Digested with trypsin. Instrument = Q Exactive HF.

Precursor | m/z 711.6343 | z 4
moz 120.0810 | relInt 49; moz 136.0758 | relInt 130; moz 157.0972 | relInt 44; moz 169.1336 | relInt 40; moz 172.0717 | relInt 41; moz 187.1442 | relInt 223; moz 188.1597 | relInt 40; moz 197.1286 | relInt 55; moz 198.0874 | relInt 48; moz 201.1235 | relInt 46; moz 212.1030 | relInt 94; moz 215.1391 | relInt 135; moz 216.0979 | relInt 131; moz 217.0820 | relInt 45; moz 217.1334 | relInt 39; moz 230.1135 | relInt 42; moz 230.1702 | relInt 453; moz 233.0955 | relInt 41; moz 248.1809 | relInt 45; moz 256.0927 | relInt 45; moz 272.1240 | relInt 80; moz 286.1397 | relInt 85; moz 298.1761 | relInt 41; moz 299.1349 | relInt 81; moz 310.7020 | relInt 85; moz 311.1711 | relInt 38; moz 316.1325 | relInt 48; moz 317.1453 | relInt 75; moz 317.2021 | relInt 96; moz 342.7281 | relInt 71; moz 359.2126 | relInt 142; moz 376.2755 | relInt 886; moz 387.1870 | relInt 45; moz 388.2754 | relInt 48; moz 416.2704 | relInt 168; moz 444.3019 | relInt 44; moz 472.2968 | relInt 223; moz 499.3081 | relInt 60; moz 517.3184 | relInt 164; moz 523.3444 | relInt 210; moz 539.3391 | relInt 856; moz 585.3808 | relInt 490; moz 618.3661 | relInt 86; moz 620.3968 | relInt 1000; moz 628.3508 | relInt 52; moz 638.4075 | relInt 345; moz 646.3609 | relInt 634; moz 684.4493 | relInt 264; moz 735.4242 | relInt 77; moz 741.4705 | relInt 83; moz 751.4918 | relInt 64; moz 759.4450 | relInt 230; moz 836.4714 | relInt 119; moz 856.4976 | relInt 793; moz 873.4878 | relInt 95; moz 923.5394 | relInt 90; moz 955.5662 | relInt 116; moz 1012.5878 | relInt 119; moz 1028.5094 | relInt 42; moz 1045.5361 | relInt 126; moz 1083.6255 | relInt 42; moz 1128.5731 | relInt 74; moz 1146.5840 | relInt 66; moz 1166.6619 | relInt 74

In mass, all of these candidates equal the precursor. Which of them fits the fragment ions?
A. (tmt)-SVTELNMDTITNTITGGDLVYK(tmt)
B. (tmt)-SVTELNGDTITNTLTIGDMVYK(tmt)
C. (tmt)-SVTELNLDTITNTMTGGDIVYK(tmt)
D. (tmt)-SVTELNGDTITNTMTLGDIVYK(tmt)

D.

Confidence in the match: 99%
Assigned peaks: 136.0758 Imm-Y, 172.0717 internal NG, 187.1442 internal TI-CO, 197.1286 internal TI-H2O, 198.0874 internal TN-H2O, 201.1235 internal VT, 215.1391 internal TI, 216.0979 internal TN, 217.0820 internal DT, 230.1702 tag ion, 233.0955 internal TM, 286.1397 internal LGD, 299.1349 internal TNT-H2O, 317.1453 internal TNT, 317.2021 b1, 376.2755 y1, 387.1870 internal GDTI, 388.2754 a2, 416.2704 b2, 499.3081 b3-H2O, 517.3184 b3, 539.3391 y2, 618.3661 a4, 620.3968 y3-H2O, 628.3508 b4-H2O, 638.4075 y3, 646.3609 b4, 751.4918 y4, 759.4450 b5, 873.4878 b6, 923.5394 y6, 1028.5094 b8-NH3, 1045.5361 b8, 1128.5731 b9-H2O, 1146.5840 b9